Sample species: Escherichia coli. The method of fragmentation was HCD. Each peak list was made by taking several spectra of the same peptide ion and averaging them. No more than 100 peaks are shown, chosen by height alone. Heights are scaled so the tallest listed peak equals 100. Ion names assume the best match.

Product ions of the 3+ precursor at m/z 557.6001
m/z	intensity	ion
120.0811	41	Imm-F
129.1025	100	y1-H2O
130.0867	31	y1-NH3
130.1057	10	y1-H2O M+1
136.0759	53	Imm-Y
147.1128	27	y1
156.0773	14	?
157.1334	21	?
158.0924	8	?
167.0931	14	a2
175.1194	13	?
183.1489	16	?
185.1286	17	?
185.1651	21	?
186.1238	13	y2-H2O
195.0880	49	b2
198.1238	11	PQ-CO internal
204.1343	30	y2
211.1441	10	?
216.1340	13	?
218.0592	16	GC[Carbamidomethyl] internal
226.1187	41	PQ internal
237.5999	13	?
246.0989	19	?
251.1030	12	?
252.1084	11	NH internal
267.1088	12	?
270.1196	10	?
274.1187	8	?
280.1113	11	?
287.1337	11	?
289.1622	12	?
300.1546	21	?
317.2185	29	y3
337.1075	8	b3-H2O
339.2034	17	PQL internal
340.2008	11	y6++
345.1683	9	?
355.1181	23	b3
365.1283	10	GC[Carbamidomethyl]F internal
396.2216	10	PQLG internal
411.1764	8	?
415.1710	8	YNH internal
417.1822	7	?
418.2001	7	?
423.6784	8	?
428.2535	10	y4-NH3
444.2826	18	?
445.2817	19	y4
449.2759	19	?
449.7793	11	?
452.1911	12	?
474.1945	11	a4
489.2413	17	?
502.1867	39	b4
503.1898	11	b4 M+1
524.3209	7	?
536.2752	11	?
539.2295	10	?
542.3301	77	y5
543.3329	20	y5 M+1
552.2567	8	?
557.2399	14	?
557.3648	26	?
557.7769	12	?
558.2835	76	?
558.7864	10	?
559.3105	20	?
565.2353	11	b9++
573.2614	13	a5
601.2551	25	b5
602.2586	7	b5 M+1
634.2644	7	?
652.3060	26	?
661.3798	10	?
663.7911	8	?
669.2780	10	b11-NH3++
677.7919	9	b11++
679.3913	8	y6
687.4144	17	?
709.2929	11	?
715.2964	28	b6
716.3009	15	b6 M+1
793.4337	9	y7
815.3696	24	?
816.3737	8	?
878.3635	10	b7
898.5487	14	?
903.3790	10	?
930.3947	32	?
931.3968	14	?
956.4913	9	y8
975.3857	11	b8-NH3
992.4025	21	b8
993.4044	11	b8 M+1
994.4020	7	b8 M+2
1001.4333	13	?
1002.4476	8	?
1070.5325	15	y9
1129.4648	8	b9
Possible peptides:
  HGC[Carbamidomethyl]FVNYNHPQLGK (prob. 99%)
Theoretical neutral mass: 1669.7783 Da
Share of listed intensity explained: 56%
Cleavages seen: 12 of 13
Organism: Escherichia coli
Residues the ladder does not order: H1-G2